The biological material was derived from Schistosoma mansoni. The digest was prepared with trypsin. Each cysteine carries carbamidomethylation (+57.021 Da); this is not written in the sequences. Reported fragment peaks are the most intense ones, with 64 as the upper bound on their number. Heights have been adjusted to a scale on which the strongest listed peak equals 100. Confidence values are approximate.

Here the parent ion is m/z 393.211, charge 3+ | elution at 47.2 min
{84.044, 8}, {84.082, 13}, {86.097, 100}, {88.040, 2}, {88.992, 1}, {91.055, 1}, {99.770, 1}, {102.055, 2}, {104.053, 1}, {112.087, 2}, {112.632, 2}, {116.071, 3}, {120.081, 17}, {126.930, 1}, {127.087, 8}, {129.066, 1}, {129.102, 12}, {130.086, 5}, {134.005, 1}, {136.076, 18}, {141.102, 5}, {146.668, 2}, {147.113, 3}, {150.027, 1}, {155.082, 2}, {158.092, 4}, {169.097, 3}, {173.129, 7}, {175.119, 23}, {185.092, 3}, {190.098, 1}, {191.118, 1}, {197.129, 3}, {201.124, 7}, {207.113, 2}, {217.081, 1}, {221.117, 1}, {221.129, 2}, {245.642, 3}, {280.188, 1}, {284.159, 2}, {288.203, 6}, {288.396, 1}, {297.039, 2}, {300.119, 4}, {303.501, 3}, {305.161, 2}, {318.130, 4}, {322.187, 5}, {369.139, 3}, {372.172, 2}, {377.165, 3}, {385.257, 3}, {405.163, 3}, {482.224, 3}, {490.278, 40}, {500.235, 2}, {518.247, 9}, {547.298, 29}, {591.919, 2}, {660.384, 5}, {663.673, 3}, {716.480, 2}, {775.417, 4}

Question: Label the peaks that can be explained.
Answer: 175.119 (y1); 322.187 (y2); 490.278 (y4); 245.642 (y4++); 547.298 (y5); 660.384 (y6); 775.417 (y7); 201.124 (b2); 518.247 (b5); 158.092 (y1-NH3); 305.161 (y2-NH3); 284.159 (b3-H2O); 500.235 (b5-H2O); 173.129 (a2); 127.087 (internal-GP-CO); 141.102 (internal-PA-CO); 155.082 (internal-GP); 169.097 (internal-PA); 217.081 (internal-TD); 300.119 (internal-TTD-H2O); 318.130 (internal-TTD); 405.163 (internal-STTD); 86.097 (immonium L/I); 88.040 (immonium D); 112.087 (immonium R-NH3); 120.081 (immonium F)

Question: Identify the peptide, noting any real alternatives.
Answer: ISTTDLGPAFR
Assignment confidence: confident
Alternatives: none

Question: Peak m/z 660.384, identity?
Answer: m/z 660.384 is assigned as y6, that is, the last 6 residues (LGPAFR), charge 1+.

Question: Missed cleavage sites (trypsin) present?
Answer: No.